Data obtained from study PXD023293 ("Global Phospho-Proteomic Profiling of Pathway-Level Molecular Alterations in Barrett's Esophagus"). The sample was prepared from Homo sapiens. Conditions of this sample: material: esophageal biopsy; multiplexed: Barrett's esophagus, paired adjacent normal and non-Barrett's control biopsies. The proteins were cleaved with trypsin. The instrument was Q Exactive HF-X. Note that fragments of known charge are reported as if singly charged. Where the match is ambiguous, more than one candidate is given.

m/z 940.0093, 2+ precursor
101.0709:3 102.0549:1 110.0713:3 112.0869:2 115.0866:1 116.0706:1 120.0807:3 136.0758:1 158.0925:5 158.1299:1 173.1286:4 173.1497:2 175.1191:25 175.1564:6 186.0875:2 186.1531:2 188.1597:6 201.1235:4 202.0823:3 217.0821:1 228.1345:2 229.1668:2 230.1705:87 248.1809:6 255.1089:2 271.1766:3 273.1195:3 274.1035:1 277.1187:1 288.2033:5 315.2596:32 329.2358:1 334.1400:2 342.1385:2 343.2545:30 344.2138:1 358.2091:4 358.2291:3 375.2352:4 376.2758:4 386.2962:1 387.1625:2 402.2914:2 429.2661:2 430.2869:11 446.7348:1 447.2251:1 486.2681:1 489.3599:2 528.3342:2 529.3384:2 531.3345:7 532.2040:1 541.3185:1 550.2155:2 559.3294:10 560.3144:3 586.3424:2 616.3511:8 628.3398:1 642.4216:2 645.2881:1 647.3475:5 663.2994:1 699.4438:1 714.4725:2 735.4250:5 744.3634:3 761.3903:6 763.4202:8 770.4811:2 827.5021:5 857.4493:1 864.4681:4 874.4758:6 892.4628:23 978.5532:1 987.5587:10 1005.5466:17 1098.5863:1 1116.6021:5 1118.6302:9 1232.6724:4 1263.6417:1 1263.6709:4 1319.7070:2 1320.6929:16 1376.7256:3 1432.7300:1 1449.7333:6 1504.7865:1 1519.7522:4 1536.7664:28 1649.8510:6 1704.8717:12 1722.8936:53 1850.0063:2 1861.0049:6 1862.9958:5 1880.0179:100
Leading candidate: [TMT6plex]-ISEGFELLNSGQSIR - 0.99
PTMs: a TMT 6/10/11-plex tag on the N-terminus | Elemental formula: C79[13C]4H136N21[15N]O27 | Precursor error: -0.5 ppm | Intensity explained: 63% | Taxon: Homo sapiens | Measured neutral mass: 1878.004 Da | Order not fixed by the main ion series: none
Ion assignments:
y(1) 175.1191
y(2) 288.2033
y(3) 375.2352
y(5) 560.3144
y(6) 647.3475
y(7) 761.3903
y(8) 874.4758
y(9) 987.5587
y(10) 1116.6021
y(11) 1263.6709
y(12) 1320.6929
y(13) 1449.7333
y(14) 1536.7664
b(1) 343.2545
b(2) 430.2869
b(3) 559.3294
b(4) 616.3511
b(5) 763.4202
b(6) 892.4628
b(7) 1005.5466
b(8) 1118.6302
b(9) 1232.6724
b(10) 1319.7070
b(11) 1376.7256
b(12) 1504.7865
y(1)-NH3 158.0925
y(2)-NH3 271.1766
y(3)-NH3 358.2091
y(4)-NH3 486.2681
y(7)-NH3 744.3634
y(8)-NH3 857.4493
y(10)-H2O 1098.5863
y(14)-NH3 1519.7522
b(3)-H2O 541.3185
a(1) 315.2596
a(2) 402.2914
a(3) 531.3345
a(5) 735.4250
a(6) 864.4681
internal SI-CO 173.1286
internal GQ 186.0875
internal SI 201.1235
internal NS 202.0823
internal SE 217.0821
internal LN 228.1345
internal SGQ-H2O 255.1089
internal SGQ 273.1195
internal SEG 274.1035
internal FE 277.1187
internal EGF 334.1400
internal NSGQ 387.1625
internal GFEL 447.2251
imm(Q) 101.0709
imm(E) 102.0549
imm(R-NH3) 112.0869
imm(F) 120.0807
intact tag 230.1705